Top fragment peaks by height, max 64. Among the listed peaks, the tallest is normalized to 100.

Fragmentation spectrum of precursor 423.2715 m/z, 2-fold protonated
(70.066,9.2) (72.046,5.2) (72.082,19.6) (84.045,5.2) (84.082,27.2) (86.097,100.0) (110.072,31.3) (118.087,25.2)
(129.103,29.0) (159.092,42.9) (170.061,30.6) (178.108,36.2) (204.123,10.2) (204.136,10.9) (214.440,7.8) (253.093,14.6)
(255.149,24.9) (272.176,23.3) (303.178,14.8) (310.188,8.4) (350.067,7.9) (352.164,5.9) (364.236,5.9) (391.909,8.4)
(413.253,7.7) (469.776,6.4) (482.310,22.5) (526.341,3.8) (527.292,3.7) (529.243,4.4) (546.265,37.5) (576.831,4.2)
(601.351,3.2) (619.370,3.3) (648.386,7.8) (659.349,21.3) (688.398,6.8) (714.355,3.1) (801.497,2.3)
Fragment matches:
y2 +PR	272.18
y4 +PL	482.31
y5 +H	619.37
y5 2+	310.19
b3 +ILH	364.24
y2-NH3	255.15
Imm-P	70.07
Imm-L/I	86.10
Imm-H	110.07
Likeliest peptide: ILHPLPR, probability 75%; alternatively other, probability 25%
Precursor neutral mass: 844.528 Da

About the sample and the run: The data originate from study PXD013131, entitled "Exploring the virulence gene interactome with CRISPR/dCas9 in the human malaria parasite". The sample was prepared from Plasmodium falciparum 3D7. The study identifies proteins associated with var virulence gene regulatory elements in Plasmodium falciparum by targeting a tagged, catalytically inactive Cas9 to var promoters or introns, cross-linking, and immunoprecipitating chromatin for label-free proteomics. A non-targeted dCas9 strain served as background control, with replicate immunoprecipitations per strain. Experimental condition: strain: 3D7. Digestion: trypsin. Which instrument and fragmentation? Q Exactive HF-X and HCD.